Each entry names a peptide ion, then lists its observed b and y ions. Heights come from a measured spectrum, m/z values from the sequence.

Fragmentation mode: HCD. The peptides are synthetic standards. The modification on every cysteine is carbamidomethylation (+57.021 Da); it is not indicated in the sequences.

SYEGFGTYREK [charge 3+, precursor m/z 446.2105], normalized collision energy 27
> (147.113,5) = y1
> (251.103,20) = b2
> (276.155,2) = y2
> (298.164,1) = y4^2
> (348.687,4) = y5^2
> (377.198,15) = y6^2
> (380.145,2) = b3
> (432.257,5) = y3
> (450.732,20) = y7^2
> (479.243,60) = y8^2
> (543.764,100) = y9^2
> (595.320,16) = y4
> (625.296,17) = y10^2
> (696.367,11) = y5
> (753.389,40) = y6
> (900.457,5) = y7
> (957.479,6) = y8
> (1086.521,1) = y9

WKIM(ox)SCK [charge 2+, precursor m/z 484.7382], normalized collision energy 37
> (147.113,32) = y1
> (307.143,46) = y2
> (315.182,14) = b2
> (331.670,2) = b5^2
> (391.699,18) = y6^2
> (394.175,77) = y3
> (428.266,16) = b3
> (541.211,48) = y4
> (654.295,100) = y5
> (782.390,38) = y6

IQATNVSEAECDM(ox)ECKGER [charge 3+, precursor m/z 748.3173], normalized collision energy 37
> (175.119,32) = y1
> (242.150,100) = b2
> (245.143,2) = y4^2
> (304.162,8) = y2
> (313.187,22) = b3
> (325.158,3) = y5^2
> (361.183,62) = y3
> (463.197,7) = y7^2
> (489.278,28) = y4
> (520.710,4) = y8^2
> (600.726,12) = y9^2
> (627.346,3) = b6
> (649.309,42) = y5
> (665.247,7) = y10^2
> (700.766,10) = y11^2
> (765.287,3) = y12^2
> (778.351,30) = y6
> (808.803,15) = y13^2
> (858.337,3) = y14^2
> (925.387,20) = y7
> (965.882,3) = y16^2
> (1040.414,17) = y8
> (1200.444,20) = y9
> (1329.487,14) = y10
> (1400.524,14) = y11
> (1465.593,16) = b13
> (1616.599,11) = y13

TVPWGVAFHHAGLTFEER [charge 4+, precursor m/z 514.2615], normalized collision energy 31
> (175.119,32) = y1
> (201.123,64) = b2
> (304.162,47) = y2
> (341.164,24) = y5^2
> (433.204,50) = y3
> (505.256,4) = y13^3
> (530.265,29) = y9^2
> (580.273,47) = y4
> (598.794,14) = y10^2
> (618.641,31) = y16^3
> (672.328,15) = y11^2
> (681.320,21) = y5
> (707.847,19) = y12^2
> (757.381,14) = y13^2
> (785.892,100) = y14^2
> (851.426,51) = y7
> (878.931,62) = y15^2
> (922.463,57) = y8
> (1059.522,35) = y9
> (1196.581,7) = y10

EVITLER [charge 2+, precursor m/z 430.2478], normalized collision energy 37
> (175.119,47) = y1
> (229.118,10) = b2
> (304.162,18) = y2
> (316.192,1) = y5^2
> (342.202,1) = b3
> (417.246,33) = y3
> (518.293,100) = y4
> (631.377,54) = y5
> (730.446,2) = y6

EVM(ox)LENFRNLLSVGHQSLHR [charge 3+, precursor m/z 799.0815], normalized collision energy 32
> (175.119,44) = y1
> (229.118,35) = b2
> (376.154,23) = b3
> (389.209,49) = y6^2
> (417.720,48) = y7^2
> (467.254,20) = y8^2
> (510.770,33) = y9^2
> (512.294,23) = y4
> (640.353,67) = y5
> (777.411,58) = y6
> (832.461,21) = y14^2
> (834.433,100) = y7
> (889.482,34) = y15^2
> (933.501,23) = y8
> (954.003,80) = y16^2
> (1010.545,67) = y17^2
> (1020.533,70) = y9
> (1084.063,39) = y18^2

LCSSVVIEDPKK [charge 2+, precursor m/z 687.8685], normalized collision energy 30
> (147.113,45) = y1
> (274.122,57) = b2
> (361.154,5) = b3
> (372.261,51) = y3
> (487.287,7) = y4
> (631.326,32) = y11^2
> (729.414,34) = y6
> (828.483,54) = y7
> (927.551,16) = y8
> (1014.583,31) = y9
> (1101.615,100) = y10
> (1228.624,8) = b11

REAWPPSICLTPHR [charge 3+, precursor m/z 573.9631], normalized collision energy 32
> (175.119,40) = y1
> (272.137,7) = b4^2
> (312.178,5) = y2
> (320.664,14) = b5^2
> (357.188,7) = b3
> (392.200,13) = y6^2
> (409.231,53) = y3
> (469.248,4) = b8^2
> (510.278,43) = y4
> (543.267,100) = b4
> (589.311,21) = y10^2
> (623.362,39) = y5
> (783.393,74) = y6
> (824.405,38) = b7
> (896.477,14) = y7
> (937.489,23) = b8
> (983.509,20) = y8
> (1080.562,30) = y9
> (1097.520,7) = b9

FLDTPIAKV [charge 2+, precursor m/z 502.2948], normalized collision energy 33
> (118.086,3) = y1
> (246.181,37) = y2
> (261.160,35) = b2
> (264.181,2) = y5^2
> (314.705,2) = y6^2
> (317.218,36) = y3
> (376.187,19) = b3
> (430.302,3) = y4
> (477.234,6) = b4
> (527.355,73) = y5
> (574.287,2) = b5
> (628.403,33) = y6
> (687.371,1) = b6
> (743.430,100) = y7
> (758.408,1) = b7
> (856.514,30) = y8

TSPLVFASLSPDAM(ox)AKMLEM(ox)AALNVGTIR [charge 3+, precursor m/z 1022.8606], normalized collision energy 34
> (175.119,70) = y1
> (189.087,11) = b2
> (286.140,26) = b3
> (399.224,100) = b4
> (446.272,64) = y4
> (498.292,70) = b5
> (545.341,31) = y5
> (645.361,16) = b6
> (659.383,57) = y6
> (716.398,11) = b7
> (772.468,57) = y7
> (817.442,10) = y15^2
> (843.505,46) = y8
> (914.542,50) = y9
> (1032.518,27) = y19^2
> (1061.577,33) = y10
> (1077.020,68) = b20^2
> (1190.620,29) = y11
> (1286.663,43) = b13
> (1303.704,62) = y12
> (1434.744,26) = y13

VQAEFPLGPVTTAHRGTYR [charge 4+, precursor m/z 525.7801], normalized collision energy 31
> (175.119,5) = y1
> (228.134,10) = b2
> (299.171,4) = b3
> (395.209,2) = y6^2
> (420.227,21) = y11^3
> (428.214,5) = b4
> (430.728,2) = y7^2
> (439.230,10) = y3
> (439.234,10) = y12^3
> (481.252,9) = y8^2
> (496.251,2) = y4
> (509.279,12) = y14^3
> (531.776,40) = y9^2
> (558.302,5) = y15^3
> (575.282,32) = b5
> (581.310,21) = y10^2
> (601.316,2) = y16^3
> (624.995,2) = y17^3
> (629.836,52) = y11^2
> (658.347,100) = y12^2
> (672.335,9) = b6
> (714.889,17) = y13^2
> (763.415,17) = y14^2
> (785.419,2) = b7
> (836.950,2) = y15^2
> (842.441,3) = b8

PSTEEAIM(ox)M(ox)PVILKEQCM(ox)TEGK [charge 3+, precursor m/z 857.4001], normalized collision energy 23
> (147.113,10) = y1
> (185.092,19) = b2
> (204.134,12) = y2
> (286.140,13) = b3
> (415.182,15) = b4
> (544.225,16) = b5
> (615.262,32) = b6
> (676.831,10) = y11^2
> (728.346,12) = b7
> (774.892,11) = y13^2
> (848.409,100) = y14^2
> (921.927,48) = y15^2
> (978.469,42) = y16^2
> (1013.988,53) = y17^2
> (1078.509,56) = y18^2
> (1143.030,27) = y19^2
> (1193.554,30) = y20^2
> (1237.070,23) = y21^2

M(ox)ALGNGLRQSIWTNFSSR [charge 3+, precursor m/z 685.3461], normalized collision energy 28
> (175.119,19) = y1
> (219.080,100) = b2
> (332.164,69) = b3
> (349.183,6) = y3
> (449.214,6) = y7^2
> (496.251,10) = y4
> (522.766,20) = b10^2
> (610.294,41) = y5
> (691.352,7) = y11^2
> (711.342,79) = y6
> (747.894,7) = y12^2
> (776.405,16) = y13^2
> (829.435,8) = b8
> (833.426,9) = y14^2
> (853.428,32) = b15^2
> (861.937,76) = y15^2
> (897.421,89) = y7
> (918.479,32) = y16^2
> (1010.505,10) = y8
> (1044.526,7) = b10
> (1157.609,8) = b11